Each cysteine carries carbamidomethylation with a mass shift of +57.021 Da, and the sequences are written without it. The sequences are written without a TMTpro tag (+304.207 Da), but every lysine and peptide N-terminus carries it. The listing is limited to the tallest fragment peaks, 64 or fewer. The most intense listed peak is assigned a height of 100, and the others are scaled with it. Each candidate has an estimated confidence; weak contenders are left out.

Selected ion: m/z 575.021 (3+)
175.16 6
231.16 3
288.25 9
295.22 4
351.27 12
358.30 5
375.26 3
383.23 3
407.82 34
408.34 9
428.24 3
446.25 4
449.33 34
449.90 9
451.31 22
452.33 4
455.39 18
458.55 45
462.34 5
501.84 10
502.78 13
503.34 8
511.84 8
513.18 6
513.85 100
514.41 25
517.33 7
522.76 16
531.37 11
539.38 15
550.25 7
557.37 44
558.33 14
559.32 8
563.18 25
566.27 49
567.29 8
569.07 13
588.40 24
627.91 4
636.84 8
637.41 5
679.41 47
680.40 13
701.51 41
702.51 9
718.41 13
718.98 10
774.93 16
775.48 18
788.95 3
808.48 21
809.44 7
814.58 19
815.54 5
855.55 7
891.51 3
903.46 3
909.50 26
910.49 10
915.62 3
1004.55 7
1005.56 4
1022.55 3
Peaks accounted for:
- y(1) +R, 175.16
- y(2) +L, 288.25
- y(3) +Y, 451.31
- y(4) +D, 566.27
- y(5) +L, 679.41
- y(6) +E, 808.48
- y(7) +T, 909.50
- y(7)^2, 455.39
- y(8) +L, 1022.55
- y(8)^2, 511.84
- b(2) +IV, 517.33
- b(3) +A, 588.40
- b(4) +L, 701.51
- b(4)^2, 351.27
- b(5) +L, 814.58
- b(5)^2, 407.82
- b(6) +T, 915.62
- b(6)^2, 458.55
- b(7)^2 +E, 522.76
- b(9)^2 +LD, 636.84
- b(10)^2 +Y, 718.41
- b(11)^2 +L, 774.93
- y(7)-18, 891.51
- y(7)-18^2, 446.25
- y(8)-18, 1004.55
- y(8)-18^2, 502.78
- b(6)-18^2, 449.33
- b(7)-18^2, 513.85
- b(9)-18^2, 627.91
- precursor-18^3, 569.07
- y(3) iso1, 452.33
- y(4) iso1, 567.29
- y(5) iso1, 680.40
- b(4) iso1, 702.51
- y(6) iso1, 809.44
- b(5) iso1, 815.54
- y(7) iso1, 910.49
Possible identities:
* IVALLTELDYLR (90%)
Mods: only the fixed ones; Molecular formula: C74[13C]7H136N16[15N]2O22; Share of listed intensity explained: 72%; Cleavages seen: 10 of 11; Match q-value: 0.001; From protein: Probable helicase HelY (KY5_1432c, A0A291Q3V7); Species: Streptomyces formicae; Observed mass: 1722.041 Da; Residues whose order the peaks leave open: I1-V2

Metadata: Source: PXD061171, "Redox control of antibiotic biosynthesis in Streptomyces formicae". The sample was obtained from Streptomyces formicae. Sample conditions: material: whole-cell biomass; medium: SFM agar; time: 5 days growth. Proteolysis was carried out with trypsin. Mass spectrometer: Orbitrap Eclipse. Fragmentation method: CID. Low-resolution MS/MS; allow 0.5 m/z on fragment masses.